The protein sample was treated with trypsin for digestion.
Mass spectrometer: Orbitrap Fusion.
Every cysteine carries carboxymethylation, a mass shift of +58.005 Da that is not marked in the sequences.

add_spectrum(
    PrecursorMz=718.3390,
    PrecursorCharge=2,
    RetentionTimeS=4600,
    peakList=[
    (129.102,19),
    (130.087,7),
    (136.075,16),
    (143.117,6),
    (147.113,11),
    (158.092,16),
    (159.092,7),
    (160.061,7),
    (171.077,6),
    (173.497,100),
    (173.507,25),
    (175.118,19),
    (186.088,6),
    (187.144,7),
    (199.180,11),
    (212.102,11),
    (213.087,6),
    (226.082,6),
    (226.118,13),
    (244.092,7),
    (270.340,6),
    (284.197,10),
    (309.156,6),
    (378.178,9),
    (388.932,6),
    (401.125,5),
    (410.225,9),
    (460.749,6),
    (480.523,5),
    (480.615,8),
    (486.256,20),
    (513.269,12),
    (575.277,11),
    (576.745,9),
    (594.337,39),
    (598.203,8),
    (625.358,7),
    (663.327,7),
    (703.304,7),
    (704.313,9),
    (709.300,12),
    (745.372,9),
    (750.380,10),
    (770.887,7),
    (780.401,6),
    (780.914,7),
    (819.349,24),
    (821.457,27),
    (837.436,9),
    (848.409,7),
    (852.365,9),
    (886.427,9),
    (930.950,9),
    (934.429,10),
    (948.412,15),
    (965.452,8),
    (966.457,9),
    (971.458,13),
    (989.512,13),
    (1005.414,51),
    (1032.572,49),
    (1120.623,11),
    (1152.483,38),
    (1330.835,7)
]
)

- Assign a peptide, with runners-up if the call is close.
  IGIFGEN(deam)EDVADR 98%

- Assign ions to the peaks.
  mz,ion
143.12,a2+
158.09,y1-NH3+
175.12,y1+
284.20,b3+
575.28,y5+
576.75,y10++
704.31,y6+
819.35,y7+
1005.41,y9+
1152.48,y10+